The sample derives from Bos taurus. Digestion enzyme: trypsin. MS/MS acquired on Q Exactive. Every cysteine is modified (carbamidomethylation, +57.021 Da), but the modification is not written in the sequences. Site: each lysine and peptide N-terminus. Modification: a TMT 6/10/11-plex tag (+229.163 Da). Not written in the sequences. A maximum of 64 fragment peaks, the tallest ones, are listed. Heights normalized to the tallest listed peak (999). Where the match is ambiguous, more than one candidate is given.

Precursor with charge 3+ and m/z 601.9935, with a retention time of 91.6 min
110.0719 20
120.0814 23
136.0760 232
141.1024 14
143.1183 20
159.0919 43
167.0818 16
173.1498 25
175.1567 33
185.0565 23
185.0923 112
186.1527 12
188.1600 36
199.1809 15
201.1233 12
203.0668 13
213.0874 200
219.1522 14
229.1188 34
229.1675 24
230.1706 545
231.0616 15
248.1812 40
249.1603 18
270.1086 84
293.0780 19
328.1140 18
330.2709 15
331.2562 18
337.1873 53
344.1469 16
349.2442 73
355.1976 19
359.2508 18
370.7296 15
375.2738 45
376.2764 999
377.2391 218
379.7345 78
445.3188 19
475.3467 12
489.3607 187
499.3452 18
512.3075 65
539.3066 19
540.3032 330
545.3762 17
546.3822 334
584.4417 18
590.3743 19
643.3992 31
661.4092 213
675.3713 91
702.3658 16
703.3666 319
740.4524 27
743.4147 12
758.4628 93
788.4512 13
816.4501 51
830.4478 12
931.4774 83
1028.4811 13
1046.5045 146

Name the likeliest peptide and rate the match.
FYYIDDPDGLK
Match confidence: 99%
Close rivals: -

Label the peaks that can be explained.
y1 = 376.28 | y2 = 489.36 | y3 = 546.38 | y4 = 661.41 | y5 = 758.46 | y5 2+ = 379.73 | b1 = 377.24 | b2 = 540.30 | b3 = 703.37 | b4 = 816.45 | b5 = 931.48 | b6 = 1046.50 | y1-NH3 = 359.25 | y4-H2O = 643.40 | y5-H2O = 740.45 | y5-H2O 2+ = 370.73 | a1 = 349.24 | a2 = 512.31 | a3 = 675.37 | a4 = 788.45 | internal-DP-CO = 185.09 | internal-ID-CO = 201.12 | internal-DD-CO = 203.07 | internal-DP = 213.09 | internal-ID = 229.12 | internal-DD = 231.06 | internal-PDG = 270.11 | internal-DDP = 328.11 | internal-IDD = 344.15 | imm(F) = 120.08 | imm(Y) = 136.08 | whole tag = 230.17